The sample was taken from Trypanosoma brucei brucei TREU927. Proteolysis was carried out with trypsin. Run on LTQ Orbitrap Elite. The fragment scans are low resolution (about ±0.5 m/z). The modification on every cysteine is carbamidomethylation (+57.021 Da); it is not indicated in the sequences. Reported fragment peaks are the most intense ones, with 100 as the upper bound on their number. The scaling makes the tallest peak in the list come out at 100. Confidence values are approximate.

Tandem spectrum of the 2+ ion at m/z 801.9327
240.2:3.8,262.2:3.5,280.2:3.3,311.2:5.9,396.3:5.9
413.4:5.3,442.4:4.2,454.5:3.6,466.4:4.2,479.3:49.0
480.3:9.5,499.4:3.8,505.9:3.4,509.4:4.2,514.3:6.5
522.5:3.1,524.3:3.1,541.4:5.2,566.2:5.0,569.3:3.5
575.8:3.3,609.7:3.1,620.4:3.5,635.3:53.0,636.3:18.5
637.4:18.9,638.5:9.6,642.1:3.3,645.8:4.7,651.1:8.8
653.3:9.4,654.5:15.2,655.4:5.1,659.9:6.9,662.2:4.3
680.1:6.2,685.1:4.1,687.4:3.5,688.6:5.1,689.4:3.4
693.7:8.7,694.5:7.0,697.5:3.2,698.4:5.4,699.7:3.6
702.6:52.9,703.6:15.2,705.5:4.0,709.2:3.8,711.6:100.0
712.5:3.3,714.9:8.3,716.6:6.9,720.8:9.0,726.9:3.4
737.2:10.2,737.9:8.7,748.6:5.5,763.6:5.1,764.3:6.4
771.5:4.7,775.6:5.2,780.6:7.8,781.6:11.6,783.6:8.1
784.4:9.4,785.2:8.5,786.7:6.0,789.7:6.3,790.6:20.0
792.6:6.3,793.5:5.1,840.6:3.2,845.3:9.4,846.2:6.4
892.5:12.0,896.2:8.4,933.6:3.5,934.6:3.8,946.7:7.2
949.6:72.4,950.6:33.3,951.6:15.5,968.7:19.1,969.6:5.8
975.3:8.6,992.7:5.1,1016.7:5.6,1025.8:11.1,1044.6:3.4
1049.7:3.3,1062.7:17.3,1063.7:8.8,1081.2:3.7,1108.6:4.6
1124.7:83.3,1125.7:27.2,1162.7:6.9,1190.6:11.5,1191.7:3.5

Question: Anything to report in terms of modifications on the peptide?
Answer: None to report.

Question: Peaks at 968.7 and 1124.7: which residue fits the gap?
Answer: The match is arginine (R): gap 156.0, residue mass 156.1.

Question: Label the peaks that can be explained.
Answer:
* 479.3 = y4
* 635.3 = y5
* 748.6 = y6
* 892.5 = y8
* 949.6 = y9
* 1062.7 = y10
* 1190.6 = y11
* 541.4 = b5
* 654.5 = b6
* 968.7 = b10
* 1124.7 = b11
* 1044.6 = y10-H2O
* 396.3 = b4-NH3
* 524.3 = b5-NH3
* 637.4 = b6-NH3
* 702.6 = b14-H2O(2+)
* 711.6 = b7 or b14(2+)
* 480.3 = y4 isotope
* 638.5 = b6-NH3 isotope
* 655.4 = b6 isotope
* 950.6 = y9 isotope
* 969.6 = b10 isotope
* 1063.7 = y10 isotope
* 1125.7 = b11 isotope
* 1191.7 = y11 isotope

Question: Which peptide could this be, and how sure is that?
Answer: GNLQQLGSGLRPTVY (99%)